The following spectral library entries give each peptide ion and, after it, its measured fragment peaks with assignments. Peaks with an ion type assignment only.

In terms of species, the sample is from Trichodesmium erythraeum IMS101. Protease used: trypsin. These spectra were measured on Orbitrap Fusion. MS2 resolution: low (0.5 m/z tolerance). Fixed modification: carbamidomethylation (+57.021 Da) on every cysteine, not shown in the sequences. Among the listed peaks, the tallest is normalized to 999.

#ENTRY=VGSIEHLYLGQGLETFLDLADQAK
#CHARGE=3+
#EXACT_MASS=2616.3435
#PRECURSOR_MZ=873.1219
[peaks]
329.08 (503) y3-NH3 or a4
346.09 (260) y3
461.15 (472) y4
532.25 (512) y5
623.20 (258) b6
627.67 (272) b12++
645.26 (537) y6
646.24 (274) y6 iso1
736.33 (697) b7
737.19 (332) b7 iso1
760.25 (999) y7
761.29 (351) y7 iso1
899.37 (717) b8
900.35 (397) b8 iso1
1012.44 (307) b9
1020.38 (413) y9
1021.39 (328) y9 iso1
1069.48 (348) b10
1070.44 (263) b10 iso1
1121.42 (323) y10
1197.53 (251) b11
1250.50 (221) y11
1254.49 (538) b12
1255.53 (433) b12 iso1
Estimated confidence: secure, 99%

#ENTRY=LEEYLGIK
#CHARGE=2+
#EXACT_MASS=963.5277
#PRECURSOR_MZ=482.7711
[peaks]
129.09 (276) y1-H2O
130.10 (282) y1-NH3
136.01 (999) Y immonium
147.05 (310) y1
215.07 (280) a2
317.13 (387) y3
430.17 (419) y4
704.31 (190) y6-H2O
722.26 (258) y6
851.39 (274) y7
Estimated confidence: secure, 99%

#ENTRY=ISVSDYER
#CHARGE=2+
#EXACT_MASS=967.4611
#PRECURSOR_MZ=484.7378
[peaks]
135.99 (287) Y immonium
158.11 (142) y1-NH3
173.01 (388) a2
175.11 (595) y1
183.08 (248) b2-H2O
201.03 (164) b2
467.11 (303) y3
582.23 (283) y4
669.27 (427) y5
768.33 (540) y6
769.21 (126) y6 iso1
855.39 (999) y7
856.32 (196) y7 iso1
Estimated confidence: secure, 99%

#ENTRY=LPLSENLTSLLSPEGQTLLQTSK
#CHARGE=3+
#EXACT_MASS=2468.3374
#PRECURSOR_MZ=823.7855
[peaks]
183.05 (242) a2
446.17 (215) y4-NH3
463.13 (247) y4
576.22 (376) y5
601.18 (999) y11++
654.28 (299) b6
739.30 (328) a7 or b14-H2O++
767.27 (212) b7 or b15-H2O++
790.38 (316) y7
868.24 (200) b8
937.41 (497) b9-H2O
938.45 (211) b9-H2O iso1
955.38 (199) b9
975.41 (470) y9
976.40 (274) y9 iso1
1050.51 (210) b10-H2O
1104.48 (354) y10
1201.52 (537) y11
1202.55 (477) y11 iso1
1288.56 (226) y12
Estimated confidence: secure, 98%